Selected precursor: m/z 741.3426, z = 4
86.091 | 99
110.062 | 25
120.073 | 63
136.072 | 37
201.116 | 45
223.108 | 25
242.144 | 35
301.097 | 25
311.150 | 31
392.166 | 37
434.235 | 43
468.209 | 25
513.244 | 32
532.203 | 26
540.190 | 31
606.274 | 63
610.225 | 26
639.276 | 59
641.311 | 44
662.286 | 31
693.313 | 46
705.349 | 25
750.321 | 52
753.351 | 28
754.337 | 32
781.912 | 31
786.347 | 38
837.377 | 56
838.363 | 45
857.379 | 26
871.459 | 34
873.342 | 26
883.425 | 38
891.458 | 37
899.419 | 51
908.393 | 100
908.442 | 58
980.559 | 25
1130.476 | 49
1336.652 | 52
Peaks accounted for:
908.393 y10
606.274 y6
639.276 b6
908.442 y18-NH3++
837.377 y9
1336.652 y14
899.419 b8
1130.476 b10
693.313 y7
434.235 y4
786.347 b7
857.379 b15++
Putative peptide: GHESEVFIC[Carbamidomethyl]AWNPVSDLLASGSGDSTAR
Match confidence: very likely
Mods: carbamidomethylation on C9; Monoisotopic mass: 2961.3563 Da; Error: -5.1 ppm; Matched intensity: 39%; Bond coverage: 11 of 27; Order not fixed by the main ion series: G1-V6, C9-A10, W11-V14, D16-L18, S20-G21, G23-D24, S25-R28

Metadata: Material from Homo sapiens was analysed. Conditions of this sample: strain: 201B7 induced pluripotent stem cell line (passage 32); material: cell lysate tryptic digest. The proteins underwent trypsin digestion. MS used: TripleTOF 5600.